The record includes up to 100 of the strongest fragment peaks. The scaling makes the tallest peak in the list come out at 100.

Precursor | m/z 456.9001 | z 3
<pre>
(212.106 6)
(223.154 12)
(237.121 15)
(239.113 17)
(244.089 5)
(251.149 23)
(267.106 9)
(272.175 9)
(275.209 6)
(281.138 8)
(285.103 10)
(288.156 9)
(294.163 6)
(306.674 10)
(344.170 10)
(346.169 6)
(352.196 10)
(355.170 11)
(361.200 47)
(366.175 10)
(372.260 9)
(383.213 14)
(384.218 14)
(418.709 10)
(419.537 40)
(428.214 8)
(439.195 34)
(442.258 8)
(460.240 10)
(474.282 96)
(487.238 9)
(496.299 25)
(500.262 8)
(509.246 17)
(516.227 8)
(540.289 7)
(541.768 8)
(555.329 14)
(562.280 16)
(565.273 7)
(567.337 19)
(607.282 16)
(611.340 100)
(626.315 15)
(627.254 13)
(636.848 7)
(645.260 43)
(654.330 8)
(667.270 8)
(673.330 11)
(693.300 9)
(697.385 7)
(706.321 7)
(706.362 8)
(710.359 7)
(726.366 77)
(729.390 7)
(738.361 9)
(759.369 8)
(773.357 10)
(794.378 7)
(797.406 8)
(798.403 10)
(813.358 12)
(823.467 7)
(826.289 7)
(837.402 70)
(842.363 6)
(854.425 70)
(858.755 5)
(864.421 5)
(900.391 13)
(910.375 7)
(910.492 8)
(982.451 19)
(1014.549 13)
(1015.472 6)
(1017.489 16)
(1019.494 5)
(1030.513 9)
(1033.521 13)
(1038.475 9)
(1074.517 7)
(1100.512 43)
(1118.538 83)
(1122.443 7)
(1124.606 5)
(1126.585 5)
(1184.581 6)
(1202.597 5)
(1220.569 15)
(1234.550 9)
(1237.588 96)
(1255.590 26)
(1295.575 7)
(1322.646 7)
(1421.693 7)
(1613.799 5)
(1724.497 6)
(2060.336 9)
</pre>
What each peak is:
* 361.200 = y2 +WR
* 474.282 = y3 +L
* 611.340 = y4 +H
* 726.366 = y5 +D
* 854.425 = y6 +Q
* 1017.489 = y7 +Y
* 509.246 = y7 2+
* 1118.538 = y8 +T
* 1255.590 = y9 +H
* 251.149 = b2 +LH
* 352.196 = b3 +T
* 344.170 = y2-NH3
* 355.170 = y5-NH3 2+
* 837.402 = y6-NH3
* 418.709 = y6-H2O 2+
* 1100.512 = y8-H2O
* 1237.588 = y9-H2O
* 439.195 = b7-H2O 2+
* 223.154 = a2
* 239.113 = internal-HT
* 366.175 = internal-DHL
Assignment: LHTYQDHLWR, very high
Modifications: none; Chemical formula: C63H89N19O16; Intensity explained: 53%; Backbone bonds with an ion: 8 of 9; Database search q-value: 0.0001; Taxon: Mus musculus

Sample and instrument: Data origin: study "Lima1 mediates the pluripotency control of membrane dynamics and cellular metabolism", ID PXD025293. The sample is from Mus musculus. Digested with trypsin. Which instrument? timsTOF Pro. Where isotope peaks gave a fragment's charge, it was converted to its singly charged m/z.